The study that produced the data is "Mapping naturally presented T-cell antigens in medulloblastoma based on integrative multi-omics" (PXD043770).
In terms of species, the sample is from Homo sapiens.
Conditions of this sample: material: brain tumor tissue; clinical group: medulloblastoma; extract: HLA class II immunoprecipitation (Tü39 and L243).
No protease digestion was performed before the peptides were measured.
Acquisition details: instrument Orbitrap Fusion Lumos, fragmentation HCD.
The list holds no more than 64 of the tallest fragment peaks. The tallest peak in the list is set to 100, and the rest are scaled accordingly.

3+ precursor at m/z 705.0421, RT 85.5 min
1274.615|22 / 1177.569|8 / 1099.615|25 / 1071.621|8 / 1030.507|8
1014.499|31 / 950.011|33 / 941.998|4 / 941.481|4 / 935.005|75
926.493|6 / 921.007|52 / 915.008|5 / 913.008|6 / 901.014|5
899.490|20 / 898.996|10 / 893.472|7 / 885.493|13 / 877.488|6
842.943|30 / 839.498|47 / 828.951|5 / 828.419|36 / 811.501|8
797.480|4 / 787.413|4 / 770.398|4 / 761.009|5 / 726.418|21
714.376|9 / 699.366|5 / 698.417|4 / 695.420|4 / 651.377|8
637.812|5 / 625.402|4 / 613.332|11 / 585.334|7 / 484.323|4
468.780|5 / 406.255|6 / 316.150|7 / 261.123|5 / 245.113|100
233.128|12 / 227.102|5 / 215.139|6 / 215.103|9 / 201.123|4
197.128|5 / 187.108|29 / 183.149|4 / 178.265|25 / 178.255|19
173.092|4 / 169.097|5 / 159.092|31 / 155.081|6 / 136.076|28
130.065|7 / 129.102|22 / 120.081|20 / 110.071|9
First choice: DVLERLLPYWNERIAPE
Estimated confidence: 99%
Modified residues: none
Theoretical neutral mass: 2112.1004 Da
Precursor mass error: +1.9 ppm
Protein: Bisphosphoglycerate mutase (BPGM, P07738)
Location: 160-176
Order not fixed by the main ion series: D1-V2, P16-E17
Marked peaks: 245.113 y2; 935.005 b15²⁺; 839.498 b7; 828.419 y7; 950.011 y15²⁺; 1014.499 y8; 159.092 imm(W); 842.943 b13²⁺; 187.108 a2; 136.076 imm(Y); 1099.615 b9; 1274.615 y10; 726.418 b6; 899.490 b14²⁺; 233.128 PY-CO internal; 613.332 b5; 714.376 y6; 215.103 b2; 1177.569 y9; 811.501 a7; 1071.621 a9; 585.334 y5; 316.150 y3; 893.472 y14²⁺; 926.493 b15-NH3²⁺; 169.097 AP internal; 637.812 y10²⁺; 468.780 b8²⁺; 699.366 precursor-NH3³⁺; 828.951 y13²⁺; 227.102 y2-H2O; 261.123 PY internal; 698.417 a6